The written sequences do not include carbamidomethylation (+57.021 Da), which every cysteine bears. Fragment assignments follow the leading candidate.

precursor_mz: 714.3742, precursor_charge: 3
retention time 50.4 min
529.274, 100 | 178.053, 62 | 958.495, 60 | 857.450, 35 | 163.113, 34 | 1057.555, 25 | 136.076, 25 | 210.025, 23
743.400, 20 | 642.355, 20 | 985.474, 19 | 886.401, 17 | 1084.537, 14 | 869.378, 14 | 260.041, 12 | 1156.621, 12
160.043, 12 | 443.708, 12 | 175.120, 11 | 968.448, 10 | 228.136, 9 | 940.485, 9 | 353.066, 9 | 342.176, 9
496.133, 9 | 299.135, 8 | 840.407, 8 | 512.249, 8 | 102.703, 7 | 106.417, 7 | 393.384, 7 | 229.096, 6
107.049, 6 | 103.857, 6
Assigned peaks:
- 529.274: y4
- 958.495: y8
- 857.450: y7
- 1057.555: y9
- 743.400: y6
- 642.355: y5
- 985.474: b9
- 886.401: b8
- 1084.537: b10
- 869.378: b8-NH3
- 1156.621: y10
- 175.120: y1
- 968.448: b9-NH3
- 228.136: b2
- 940.485: y8-H2O
- 342.176: b3
- 840.407: y7-NH3
- 512.249: y4-NH3
Match: INNACLEAVVVTNTIPQER - 99%
PTMs: only the fixed ones | Monoisotopic mass: 2140.0947 Da | Bonds covered: 11 of 18 | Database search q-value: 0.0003 | Stretches of unproven order: I1-N2, A4-A8, P16-E18

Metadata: For digestion, trypsin was used. Recorded with HCD fragmentation (instrument: Q Exactive).